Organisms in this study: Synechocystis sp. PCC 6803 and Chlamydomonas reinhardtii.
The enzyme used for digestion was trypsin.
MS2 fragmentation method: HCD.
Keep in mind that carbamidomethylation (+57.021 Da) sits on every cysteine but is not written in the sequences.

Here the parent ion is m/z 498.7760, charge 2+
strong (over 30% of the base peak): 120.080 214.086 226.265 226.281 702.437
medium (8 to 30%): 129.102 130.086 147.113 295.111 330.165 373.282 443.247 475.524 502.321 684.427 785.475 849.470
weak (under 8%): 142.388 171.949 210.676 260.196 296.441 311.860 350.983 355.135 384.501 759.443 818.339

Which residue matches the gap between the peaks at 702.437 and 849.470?
They sit 147.033 apart, and that matches methionine (M) with oxidation (residue mass 147.035).

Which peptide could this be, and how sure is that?
FM(ox)SLELLK
Assignment confidence: 0.99
Other possibilities: -

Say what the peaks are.
120.080 → imm(F)
129.102 → y1-H2O
130.086 → y1-NH3
147.113 → y1
260.196 → y2
295.111 → b2
330.165 → internal-SLE
373.282 → y3
443.247 → internal-SLEL
502.321 → y4
684.427 → y6-H2O
702.437 → y6
785.475 → y7-CH4SO
849.470 → y7

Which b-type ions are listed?
b2.

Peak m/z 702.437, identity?
The m/z 702.437 peak is y6, meaning the last 6 residues (SLELLK), charge 1+.